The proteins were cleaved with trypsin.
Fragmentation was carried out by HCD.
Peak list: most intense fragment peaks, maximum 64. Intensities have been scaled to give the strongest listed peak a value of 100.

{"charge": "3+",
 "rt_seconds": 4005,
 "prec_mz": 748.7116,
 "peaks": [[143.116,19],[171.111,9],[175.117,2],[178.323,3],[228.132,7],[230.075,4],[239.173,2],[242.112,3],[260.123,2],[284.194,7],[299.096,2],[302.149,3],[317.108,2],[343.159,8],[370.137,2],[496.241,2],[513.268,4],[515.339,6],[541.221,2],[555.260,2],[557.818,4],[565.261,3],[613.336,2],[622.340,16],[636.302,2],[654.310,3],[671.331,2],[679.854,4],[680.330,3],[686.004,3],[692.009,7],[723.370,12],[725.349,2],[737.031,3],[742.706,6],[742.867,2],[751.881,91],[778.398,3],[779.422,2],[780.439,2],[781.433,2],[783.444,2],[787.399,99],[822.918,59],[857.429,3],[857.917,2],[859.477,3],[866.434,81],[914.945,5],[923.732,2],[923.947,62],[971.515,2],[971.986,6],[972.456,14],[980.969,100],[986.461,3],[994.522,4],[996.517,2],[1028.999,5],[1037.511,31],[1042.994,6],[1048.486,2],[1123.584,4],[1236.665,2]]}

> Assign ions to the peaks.
175.117: y1
515.339: y4
557.818: y11^2
622.340: y12^2
679.854: y13^2
723.370: y14^2
751.881: y15^2
787.399: y16^2
822.918: y17^2
866.434: y18^2
923.947: y19^2
980.969: y20^2
1037.511: y21^2
692.009: y21^3
171.111: b2
284.194: b3
513.268: b5
671.331: b7
613.336: y5-17
783.444: y7-17
778.398: y16-18^2
857.429: y18-18^2
857.917: y18-17^2
914.945: y19-18^2
972.456: y20-17^2
1028.999: y21-17^2
496.241: b5-17
654.310: b7-17
725.349: b8-17
143.116: a2
742.706: prec-18^3
228.132: int(LN)
230.075: int(ND)
299.096: int(NDS-18)
317.108: int(NDS)
343.159: int(LND)

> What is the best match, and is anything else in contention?
GILNDSAAGSDEGASVVADALRR
Conf.: 99%